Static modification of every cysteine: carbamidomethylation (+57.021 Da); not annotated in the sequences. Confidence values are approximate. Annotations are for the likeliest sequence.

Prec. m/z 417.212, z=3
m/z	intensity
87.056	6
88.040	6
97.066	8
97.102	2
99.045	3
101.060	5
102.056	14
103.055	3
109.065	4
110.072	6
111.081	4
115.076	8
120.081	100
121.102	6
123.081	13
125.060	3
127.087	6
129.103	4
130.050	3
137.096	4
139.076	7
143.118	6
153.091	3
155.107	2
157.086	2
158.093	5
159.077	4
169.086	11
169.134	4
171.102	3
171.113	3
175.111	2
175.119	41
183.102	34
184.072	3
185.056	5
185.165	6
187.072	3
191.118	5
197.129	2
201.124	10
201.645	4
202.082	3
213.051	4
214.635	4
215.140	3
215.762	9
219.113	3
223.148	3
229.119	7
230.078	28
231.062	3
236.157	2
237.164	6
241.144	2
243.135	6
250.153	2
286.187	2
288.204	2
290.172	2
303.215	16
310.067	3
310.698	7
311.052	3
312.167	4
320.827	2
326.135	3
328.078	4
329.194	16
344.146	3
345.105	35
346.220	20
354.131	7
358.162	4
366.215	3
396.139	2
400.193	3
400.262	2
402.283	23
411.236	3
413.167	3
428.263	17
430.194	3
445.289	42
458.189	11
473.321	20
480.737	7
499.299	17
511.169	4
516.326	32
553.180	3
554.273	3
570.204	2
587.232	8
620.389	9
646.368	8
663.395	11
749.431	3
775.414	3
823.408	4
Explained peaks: 175.119 -> y1, 346.220 -> y2, 445.289 -> y3, 223.148 -> y3++, 516.326 -> y4, 663.395 -> y5, 230.078 -> b2, 345.105 -> b3, 458.189 -> b4, 587.232 -> b5, 158.093 -> y1-NH3, 329.194 -> y2-NH3, 428.263 -> y3-NH3, 214.635 -> y3-NH3++, 499.299 -> y4-NH3, 250.153 -> y4-NH3++, 646.368 -> y5-NH3, 775.414 -> y6-NH3, 213.051 -> b2-NH3, 328.078 -> b3-NH3, 570.204 -> b5-NH3, 87.056 -> a1, 202.082 -> a2, 430.194 -> a4, 143.118 -> int. AV-CO, 171.113 -> int. AV, 191.118 -> int. FA-CO, 201.124 -> int. DL-CO, 215.140 -> int. LE-CO, 219.113 -> int. FA, 229.119 -> int. DL, 231.062 -> int. DD, 243.135 -> int. LE, 344.146 -> int. DDL, 358.162 -> int. DLE, 88.040 -> imm. D, 102.056 -> imm. E, 120.081 -> imm. F
Candidate: NDDLEFAVK[+43.0058]R
Posterior probability: 90%
PTMs: carbamylation on K9
Formula: C53H84N16O19
Intensity explained: 59%
Bonds covered: 8 of 9
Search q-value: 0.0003
Measured neutral mass: 1248.614 Da
Order not fixed by the main ion series: N1-D2

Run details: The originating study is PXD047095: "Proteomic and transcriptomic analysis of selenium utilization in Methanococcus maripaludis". The sample derives from Methanococcus maripaludis. The study asks which genes and proteins of the methanogenic archaeon Methanococcus maripaludis respond to selenium supply. Five replicate cultures grown with selenite (culture 0) were serially passaged eight times in selenium-free medium (cultures 1 to 8), and the proteome and transcriptome of selenium-adequate and selenium-depleted cells were compared. Selenium sources and putative transporter mutants were further tested with a reporter strain. Cell pellets lysed in urea/thiourea, reduced with DTT, alkylated with iodoacetamide, trypsin digested, ZipTip C18 desalted; nanoLC on Acclaim PepMap C18 with label-free DDA on a Q Exactive HF via NanoMate. Experimental condition: strain: JJ (DSM 2067); genome: CP026606; material: cells; medium: McSe medium. Protease: trypsin. Precursors were fragmented using HCD.